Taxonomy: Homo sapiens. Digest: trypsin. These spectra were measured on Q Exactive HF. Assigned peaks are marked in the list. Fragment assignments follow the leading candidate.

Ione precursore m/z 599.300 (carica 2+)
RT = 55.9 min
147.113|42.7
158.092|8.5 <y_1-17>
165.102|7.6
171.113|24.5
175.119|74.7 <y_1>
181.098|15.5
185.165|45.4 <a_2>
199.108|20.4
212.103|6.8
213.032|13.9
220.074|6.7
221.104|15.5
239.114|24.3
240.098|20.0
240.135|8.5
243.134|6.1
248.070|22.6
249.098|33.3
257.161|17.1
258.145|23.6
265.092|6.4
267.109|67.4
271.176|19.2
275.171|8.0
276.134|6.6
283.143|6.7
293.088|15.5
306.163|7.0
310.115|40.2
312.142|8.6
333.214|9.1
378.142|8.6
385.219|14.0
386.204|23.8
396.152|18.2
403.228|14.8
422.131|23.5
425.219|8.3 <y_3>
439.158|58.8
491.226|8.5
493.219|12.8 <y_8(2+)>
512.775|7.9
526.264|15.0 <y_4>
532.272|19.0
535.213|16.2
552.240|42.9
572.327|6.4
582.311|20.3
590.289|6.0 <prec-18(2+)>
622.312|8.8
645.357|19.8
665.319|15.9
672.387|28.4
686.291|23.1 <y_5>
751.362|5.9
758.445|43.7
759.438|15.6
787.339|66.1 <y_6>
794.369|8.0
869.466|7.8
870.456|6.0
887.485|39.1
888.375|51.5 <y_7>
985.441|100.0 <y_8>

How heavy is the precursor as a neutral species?
1196.585 Da, the result of (m/z minus 1.00728) times 2.

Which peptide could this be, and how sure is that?
VIPTTC[+57.0215]TYSR
How sure: very high, 99%
Also possible: none found

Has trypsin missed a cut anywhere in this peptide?
It has none.

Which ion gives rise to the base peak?
m/z 985.441 represents y_8, namely the last 8 residues (PTTCTYSR), charge 1+.